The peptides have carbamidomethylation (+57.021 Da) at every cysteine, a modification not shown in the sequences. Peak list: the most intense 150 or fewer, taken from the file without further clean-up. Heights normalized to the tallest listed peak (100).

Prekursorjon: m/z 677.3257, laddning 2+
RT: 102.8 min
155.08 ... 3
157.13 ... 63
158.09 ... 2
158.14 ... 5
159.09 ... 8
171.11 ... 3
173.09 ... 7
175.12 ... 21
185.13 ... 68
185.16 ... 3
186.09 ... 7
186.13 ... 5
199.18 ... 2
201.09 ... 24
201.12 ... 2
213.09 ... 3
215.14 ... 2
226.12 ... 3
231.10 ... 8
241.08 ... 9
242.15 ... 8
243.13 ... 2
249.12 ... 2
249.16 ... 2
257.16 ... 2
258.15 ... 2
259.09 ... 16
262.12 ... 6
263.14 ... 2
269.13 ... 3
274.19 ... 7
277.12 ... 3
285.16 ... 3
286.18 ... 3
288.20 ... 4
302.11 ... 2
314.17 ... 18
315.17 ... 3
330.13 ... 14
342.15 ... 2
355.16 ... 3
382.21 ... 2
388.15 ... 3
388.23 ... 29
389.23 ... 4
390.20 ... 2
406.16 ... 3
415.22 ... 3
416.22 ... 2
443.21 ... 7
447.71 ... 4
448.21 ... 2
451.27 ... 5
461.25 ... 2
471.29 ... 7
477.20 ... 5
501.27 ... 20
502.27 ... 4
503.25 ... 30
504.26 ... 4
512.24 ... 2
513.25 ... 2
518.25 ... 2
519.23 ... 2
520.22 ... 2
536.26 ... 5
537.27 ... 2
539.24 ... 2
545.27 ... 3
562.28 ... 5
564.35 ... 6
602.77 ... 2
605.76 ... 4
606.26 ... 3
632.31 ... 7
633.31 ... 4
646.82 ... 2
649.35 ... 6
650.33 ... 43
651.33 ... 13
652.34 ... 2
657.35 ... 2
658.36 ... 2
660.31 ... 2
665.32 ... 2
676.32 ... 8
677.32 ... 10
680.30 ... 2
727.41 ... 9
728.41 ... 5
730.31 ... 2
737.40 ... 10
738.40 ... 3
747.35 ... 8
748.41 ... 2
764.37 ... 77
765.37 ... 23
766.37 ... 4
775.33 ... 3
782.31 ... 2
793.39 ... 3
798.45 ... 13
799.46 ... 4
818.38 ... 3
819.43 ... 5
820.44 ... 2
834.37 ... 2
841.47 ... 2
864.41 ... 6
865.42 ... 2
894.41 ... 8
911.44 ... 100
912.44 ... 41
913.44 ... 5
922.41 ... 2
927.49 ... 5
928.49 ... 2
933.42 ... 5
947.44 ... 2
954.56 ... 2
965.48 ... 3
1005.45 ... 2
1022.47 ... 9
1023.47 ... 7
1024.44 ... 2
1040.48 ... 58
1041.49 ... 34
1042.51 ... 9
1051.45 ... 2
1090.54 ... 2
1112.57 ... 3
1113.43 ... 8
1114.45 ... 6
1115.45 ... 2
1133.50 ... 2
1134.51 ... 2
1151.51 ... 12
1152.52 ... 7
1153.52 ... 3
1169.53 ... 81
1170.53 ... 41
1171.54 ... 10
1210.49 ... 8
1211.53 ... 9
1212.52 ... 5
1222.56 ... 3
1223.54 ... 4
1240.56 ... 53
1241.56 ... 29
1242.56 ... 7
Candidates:
* IAEEFNFDNVR [99%]
Modified residues: none
Molecular formula: C60H88N16O20
Monoisotopic mass: 1352.6361 Da
Mass error: +0.6 ppm
Order not shown by the fragments: none
Annotation: 157.13 -> a2+, 158.09 -> y1-NH3+, 158.14 -> a2+ isotope, 173.09 -> int AE-CO, 175.12 -> y1+, 185.13 -> b2+, 186.13 -> b2+ isotope, 201.09 -> int AE, 231.10 -> int EE-CO, 241.08 -> int EE-H2O, 249.12 -> int EF-CO, 257.16 -> y2-NH3+, 259.09 -> int EE, 262.12 -> int FN, 274.19 -> y2+, 277.12 -> int EF, 286.18 -> a3+, 314.17 -> b3+, 315.17 -> b3+ isotope, 330.13 -> int AEE, 388.15 -> int EEF-H2O, 388.23 -> y3+, 389.23 -> y3+ isotope, 406.16 -> int EEF, 415.22 -> a4+, 443.21 -> b4+, 447.71 -> y7-NH3++, 448.21 -> y7-NH3++ isotope, 477.20 -> int AEEF, 503.25 -> y4+, 632.31 -> y5-H2O+, 650.33 -> y5+, 651.33 -> y5+ isotope, 652.34 -> y5+ 2nd isotope, 677.32 -> p++, 747.35 -> y6-NH3+, 764.37 -> y6+, 765.37 -> y6+ isotope, 766.37 -> y6+ 2nd isotope, 834.37 -> b7-NH3+, 894.41 -> y7-NH3+, 911.44 -> y7+, 912.44 -> y7+ isotope, 913.44 -> y7+ 2nd isotope, 1022.47 -> y8-H2O+, 1040.48 -> y8+, 1041.49 -> y8+ isotope, 1151.51 -> y9-H2O+, 1152.52 -> y9-H2O+ isotope, 1153.52 -> y9-H2O+ 2nd isotope, 1169.53 -> y9+, 1170.53 -> y9+ isotope, 1171.54 -> y9+ 2nd isotope, 1223.54 -> y10-NH3+, 1240.56 -> y10+, 1241.56 -> y10+ isotope, 1242.56 -> y10+ 2nd isotope

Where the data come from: In terms of species, the sample is from Aquifex aeolicus. The sample was digested using trypsin. Mass spectrometer Q Exactive, fragmentation HCD.